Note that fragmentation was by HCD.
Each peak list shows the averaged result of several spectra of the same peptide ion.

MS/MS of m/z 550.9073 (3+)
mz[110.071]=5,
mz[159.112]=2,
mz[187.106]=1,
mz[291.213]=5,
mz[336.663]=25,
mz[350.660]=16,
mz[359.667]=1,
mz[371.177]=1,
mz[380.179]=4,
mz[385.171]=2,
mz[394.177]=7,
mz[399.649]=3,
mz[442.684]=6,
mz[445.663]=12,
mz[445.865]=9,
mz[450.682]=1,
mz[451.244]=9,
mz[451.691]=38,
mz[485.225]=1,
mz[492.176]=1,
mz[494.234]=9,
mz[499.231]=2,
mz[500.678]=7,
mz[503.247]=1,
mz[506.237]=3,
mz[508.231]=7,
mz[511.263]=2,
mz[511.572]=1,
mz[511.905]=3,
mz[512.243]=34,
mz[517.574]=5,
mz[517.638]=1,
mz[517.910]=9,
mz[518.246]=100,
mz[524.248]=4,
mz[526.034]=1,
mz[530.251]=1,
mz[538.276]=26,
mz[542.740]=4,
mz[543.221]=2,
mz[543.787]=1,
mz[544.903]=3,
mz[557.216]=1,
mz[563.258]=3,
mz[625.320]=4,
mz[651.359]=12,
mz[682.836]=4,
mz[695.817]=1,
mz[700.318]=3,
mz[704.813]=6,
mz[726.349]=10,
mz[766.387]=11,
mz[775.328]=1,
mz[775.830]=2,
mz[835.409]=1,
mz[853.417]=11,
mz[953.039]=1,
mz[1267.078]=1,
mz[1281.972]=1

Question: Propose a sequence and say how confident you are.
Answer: [iTRAQ4plex]-GYES[Phospho]HSDISC[Carbamidomethyl]K[iTRAQ4plex] [98%]

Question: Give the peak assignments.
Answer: prec-H3PO4+++ at 518.246; b7-H3PO4++ at 451.691; y3 at 538.276; b5-H3PO4++ at 350.660; y4 at 651.359; y5 at 766.387; y6 at 853.417; y2 at 451.244; b3 at 494.234; b7++ at 500.678; b6-H3PO4++ at 394.177; b8-H3PO4++ at 508.231; y1 at 291.213; immonium H at 110.071; b4-H3PO4 at 563.258; b5++ at 399.649; b5-H3PO4 at 700.318; prec-H2O+++ at 544.903; y8-H3PO4++ at 530.251; b8++ at 557.216; y6-H2O at 835.409

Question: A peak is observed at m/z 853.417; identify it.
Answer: The ion y6 accounts for m/z 853.417: the last 6 residues (SDISCK), charge 1+.